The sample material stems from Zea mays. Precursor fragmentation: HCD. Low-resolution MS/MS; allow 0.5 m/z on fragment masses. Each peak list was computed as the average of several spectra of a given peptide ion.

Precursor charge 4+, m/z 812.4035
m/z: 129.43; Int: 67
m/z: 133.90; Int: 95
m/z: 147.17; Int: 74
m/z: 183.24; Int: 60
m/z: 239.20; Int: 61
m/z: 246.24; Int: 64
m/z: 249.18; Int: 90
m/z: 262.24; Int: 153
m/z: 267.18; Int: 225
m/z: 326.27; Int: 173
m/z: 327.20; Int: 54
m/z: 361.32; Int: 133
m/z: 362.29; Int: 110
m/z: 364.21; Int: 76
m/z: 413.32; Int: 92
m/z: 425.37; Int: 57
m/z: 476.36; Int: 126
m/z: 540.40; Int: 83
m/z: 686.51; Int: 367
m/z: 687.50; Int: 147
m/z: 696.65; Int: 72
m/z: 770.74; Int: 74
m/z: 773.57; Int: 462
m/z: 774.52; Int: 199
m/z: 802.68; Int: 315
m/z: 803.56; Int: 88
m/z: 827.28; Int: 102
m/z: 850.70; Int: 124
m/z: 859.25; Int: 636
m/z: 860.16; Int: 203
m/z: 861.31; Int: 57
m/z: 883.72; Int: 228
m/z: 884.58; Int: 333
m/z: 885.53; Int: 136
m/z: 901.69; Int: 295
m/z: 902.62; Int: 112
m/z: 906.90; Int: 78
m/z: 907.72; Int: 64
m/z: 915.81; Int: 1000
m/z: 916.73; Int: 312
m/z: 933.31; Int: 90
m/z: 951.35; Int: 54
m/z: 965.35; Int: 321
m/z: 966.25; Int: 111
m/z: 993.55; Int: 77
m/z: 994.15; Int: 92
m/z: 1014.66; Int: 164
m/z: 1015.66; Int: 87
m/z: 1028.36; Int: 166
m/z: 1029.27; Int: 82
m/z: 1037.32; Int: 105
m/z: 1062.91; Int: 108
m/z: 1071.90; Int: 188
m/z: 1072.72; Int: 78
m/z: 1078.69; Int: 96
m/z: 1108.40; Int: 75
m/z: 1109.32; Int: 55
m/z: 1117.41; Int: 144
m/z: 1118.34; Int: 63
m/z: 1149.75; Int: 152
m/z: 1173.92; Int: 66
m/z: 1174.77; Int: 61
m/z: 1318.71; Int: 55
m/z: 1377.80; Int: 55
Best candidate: HELGM(ox)NYNFIRPDLIVGSC(cam)LQSPLDVDK
Chance of being right: 0.99
Modified residues: oxidation on M5 and carbamidomethylation on C19 | Theoretical neutral mass: 3245.5849 Da | Cleavages seen: 16 of 27 | Order not fixed by the main ion series: H1-E2, L3-R11, P12-D13, P23-L24
Fragment assignments:
m/z: 129.43; Int: 67 = unassigned
m/z: 133.90; Int: 95 = unassigned
m/z: 147.17; Int: 74 = y1
m/z: 183.24; Int: 60 = unassigned
m/z: 239.20; Int: 61 = a2
m/z: 246.24; Int: 64 = unassigned
m/z: 249.18; Int: 90 = b2-H2O
m/z: 262.24; Int: 153 = y2
m/z: 267.18; Int: 225 = b2
m/z: 326.27; Int: 173 = unassigned
m/z: 327.20; Int: 54 = unassigned
m/z: 361.32; Int: 133 = y3
m/z: 362.29; Int: 110 = unassigned
m/z: 364.21; Int: 76 = unassigned
m/z: 413.32; Int: 92 = unassigned
m/z: 425.37; Int: 57 = unassigned
m/z: 476.36; Int: 126 = y4
m/z: 540.40; Int: 83 = unassigned
m/z: 686.51; Int: 367 = y6
m/z: 687.50; Int: 147 = y6 M+1
m/z: 696.65; Int: 72 = b11^2
m/z: 770.74; Int: 74 = unassigned
m/z: 773.57; Int: 462 = y7
m/z: 774.52; Int: 199 = y7 M+1
m/z: 802.68; Int: 315 = b13^2
m/z: 803.56; Int: 88 = unassigned
m/z: 827.28; Int: 102 = unassigned
m/z: 850.70; Int: 124 = unassigned
m/z: 859.25; Int: 636 = b14^2
m/z: 860.16; Int: 203 = unassigned
m/z: 861.31; Int: 57 = unassigned
m/z: 883.72; Int: 228 = unassigned
m/z: 884.58; Int: 333 = y8-NH3
m/z: 885.53; Int: 136 = y8-NH3 M+1
m/z: 901.69; Int: 295 = y8
m/z: 902.62; Int: 112 = y8 M+1
m/z: 906.90; Int: 78 = unassigned
m/z: 907.72; Int: 64 = unassigned
m/z: 915.81; Int: 1000 = b15^2
m/z: 916.73; Int: 312 = unassigned
m/z: 933.31; Int: 90 = unassigned
m/z: 951.35; Int: 54 = unassigned
m/z: 965.35; Int: 321 = b16^2
m/z: 966.25; Int: 111 = unassigned
m/z: 993.55; Int: 77 = b17^2
m/z: 994.15; Int: 92 = unassigned
m/z: 1014.66; Int: 164 = y9
m/z: 1015.66; Int: 87 = y9 M+1
m/z: 1028.36; Int: 166 = b18-H2O^2 or b27-H2O^3
m/z: 1029.27; Int: 82 = unassigned
m/z: 1037.32; Int: 105 = b18^2
m/z: 1062.91; Int: 108 = unassigned
m/z: 1071.90; Int: 188 = unassigned
m/z: 1072.72; Int: 78 = unassigned
m/z: 1078.69; Int: 96 = unassigned
m/z: 1108.40; Int: 75 = unassigned
m/z: 1109.32; Int: 55 = unassigned
m/z: 1117.41; Int: 144 = b19^2
m/z: 1118.34; Int: 63 = unassigned
m/z: 1149.75; Int: 152 = unassigned
m/z: 1173.92; Int: 66 = b20^2
m/z: 1174.77; Int: 61 = unassigned
m/z: 1318.71; Int: 55 = y12
m/z: 1377.80; Int: 55 = unassigned